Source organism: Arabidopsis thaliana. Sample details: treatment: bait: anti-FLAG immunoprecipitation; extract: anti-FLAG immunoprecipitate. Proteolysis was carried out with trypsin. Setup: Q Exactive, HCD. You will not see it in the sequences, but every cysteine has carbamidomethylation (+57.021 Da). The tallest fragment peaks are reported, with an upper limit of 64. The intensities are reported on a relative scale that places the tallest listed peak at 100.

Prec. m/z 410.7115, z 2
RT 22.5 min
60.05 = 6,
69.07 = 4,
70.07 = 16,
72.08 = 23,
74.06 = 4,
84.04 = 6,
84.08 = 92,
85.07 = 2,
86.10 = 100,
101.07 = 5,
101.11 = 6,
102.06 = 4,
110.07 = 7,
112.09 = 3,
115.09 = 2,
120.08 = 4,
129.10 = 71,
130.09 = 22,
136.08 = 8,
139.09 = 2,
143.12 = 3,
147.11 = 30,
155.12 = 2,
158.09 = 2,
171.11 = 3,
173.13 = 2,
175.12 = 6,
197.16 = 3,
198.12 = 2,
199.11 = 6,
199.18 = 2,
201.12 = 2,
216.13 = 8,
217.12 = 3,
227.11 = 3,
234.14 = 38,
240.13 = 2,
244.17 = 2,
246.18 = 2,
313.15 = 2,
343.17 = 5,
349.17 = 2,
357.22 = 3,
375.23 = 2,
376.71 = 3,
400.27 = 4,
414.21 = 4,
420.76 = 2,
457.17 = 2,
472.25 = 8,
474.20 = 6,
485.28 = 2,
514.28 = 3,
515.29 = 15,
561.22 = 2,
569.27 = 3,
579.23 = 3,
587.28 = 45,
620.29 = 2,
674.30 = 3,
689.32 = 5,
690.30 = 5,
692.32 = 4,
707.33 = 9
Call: ISRDDSK
Confidence in the match: very likely
Alternative assignments: LSRDDSK - long shot
These differ only by I and L, which have the same mass.
Molecular formula: C32H57N11O14
Explained intensity: 73%
Backbone bonds with an ion: 6 of 6
Annotation (first sequence): y1 at 147.11, y2 at 234.14, y3 at 349.17, y5 at 620.29, y6 at 707.33, b2 at 201.12, b3 at 357.22, b4 at 472.25, b5 at 587.28, b6 at 674.30, y1-H2O at 129.10, y1-NH3 at 130.09, y2-H2O at 216.13, y2-NH3 at 217.12, y6-H2O at 689.32, y6-NH3 at 690.30, b5-H2O at 569.27, a2 at 173.13, int. SRDD at 474.20, S immonium at 60.05, K-NH3 immonium at 84.08, L/I immonium at 86.10, K immonium at 101.11, R-NH3 immonium at 112.09